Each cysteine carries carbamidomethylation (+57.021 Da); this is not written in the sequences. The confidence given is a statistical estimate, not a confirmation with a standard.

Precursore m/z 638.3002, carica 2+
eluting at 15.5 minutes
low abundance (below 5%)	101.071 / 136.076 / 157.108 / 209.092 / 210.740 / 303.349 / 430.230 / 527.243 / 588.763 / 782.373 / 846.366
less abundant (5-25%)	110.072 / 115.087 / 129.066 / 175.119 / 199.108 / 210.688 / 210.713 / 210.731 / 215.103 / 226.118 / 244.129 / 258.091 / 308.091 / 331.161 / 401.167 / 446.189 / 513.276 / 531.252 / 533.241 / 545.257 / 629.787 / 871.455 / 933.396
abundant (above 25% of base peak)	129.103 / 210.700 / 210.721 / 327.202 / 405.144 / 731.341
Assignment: VDKSDPTKPCE, 99%
Modifications: only the fixed ones
Mass error: +3.6 ppm
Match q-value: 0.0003
Measured neutral mass: 1274.586 Da
Marked peaks:
mz,ion
215.103,b2
308.091,y2
327.202,int PTK
331.161,int DKS
401.167,int SDPT
405.144,y3
430.230,b4
446.189,int DKSD
527.243,b5-18
531.252,y9^2
533.241,y4
545.257,b5
588.763,y10^2
629.787,precursor-17^2
731.341,y6
846.366,y7
871.455,b8
933.396,y8

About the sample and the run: Species: Macrostomum lignano. The protein sample was treated with trypsin for digestion. Setup: Q Exactive, HCD.